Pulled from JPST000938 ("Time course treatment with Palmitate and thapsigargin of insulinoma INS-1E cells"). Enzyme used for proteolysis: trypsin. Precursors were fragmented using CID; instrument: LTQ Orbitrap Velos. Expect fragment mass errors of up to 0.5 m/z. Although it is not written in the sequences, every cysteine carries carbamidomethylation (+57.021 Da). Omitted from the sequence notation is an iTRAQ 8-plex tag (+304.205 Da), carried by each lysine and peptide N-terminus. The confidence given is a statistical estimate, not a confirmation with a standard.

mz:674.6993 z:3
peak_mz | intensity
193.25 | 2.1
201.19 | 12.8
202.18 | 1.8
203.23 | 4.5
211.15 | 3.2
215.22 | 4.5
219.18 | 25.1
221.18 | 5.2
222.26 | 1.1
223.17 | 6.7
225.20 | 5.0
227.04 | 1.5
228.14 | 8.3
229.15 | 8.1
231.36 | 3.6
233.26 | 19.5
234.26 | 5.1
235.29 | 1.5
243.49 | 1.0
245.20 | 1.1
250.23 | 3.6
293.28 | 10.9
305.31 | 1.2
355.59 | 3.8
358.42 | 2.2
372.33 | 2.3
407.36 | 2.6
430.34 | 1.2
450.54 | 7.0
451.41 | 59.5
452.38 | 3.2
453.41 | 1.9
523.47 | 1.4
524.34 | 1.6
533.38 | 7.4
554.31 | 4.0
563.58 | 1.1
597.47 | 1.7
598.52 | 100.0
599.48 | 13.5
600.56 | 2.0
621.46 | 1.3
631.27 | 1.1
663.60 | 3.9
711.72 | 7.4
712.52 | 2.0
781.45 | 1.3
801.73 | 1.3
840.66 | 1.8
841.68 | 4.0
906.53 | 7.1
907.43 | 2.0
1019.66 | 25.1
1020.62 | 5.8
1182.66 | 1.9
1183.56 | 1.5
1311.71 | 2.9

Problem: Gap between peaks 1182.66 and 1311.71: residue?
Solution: The separation is 129.05, consistent with glutamate (E) at residue mass 129.04.

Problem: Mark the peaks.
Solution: 451.41 = y1+ +K | 598.52 = y2+ +F | 840.66 = y4+ +EL | 533.38 = b2+ +DL | 906.53 = b5+ +EED | 1019.66 = b6+ +L | 1182.66 = b7+ +Y | 1311.71 = b8+ +E | 452.38 = y1+ iso1 | 599.48 = y2+ iso1 | 907.43 = b5+ iso1 | 1020.62 = b6+ iso1 | 1183.56 = b7+ iso1

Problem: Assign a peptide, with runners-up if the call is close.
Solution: DLEEDLYELFK, 99%

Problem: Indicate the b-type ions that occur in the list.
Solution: b2, b5, b6, b7 and b8.

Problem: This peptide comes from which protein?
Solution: Phosphatidylinositol 4-kinase type 2-alpha (Pi4k2a, Q99M64, Rattus norvegicus), residues 395 to 405.

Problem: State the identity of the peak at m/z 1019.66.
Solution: The peak at m/z 1019.66 is the ion b6+, which here means the first 6 residues (DLEEDL), charge 1+.

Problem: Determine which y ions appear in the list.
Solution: y1, y2 and y4.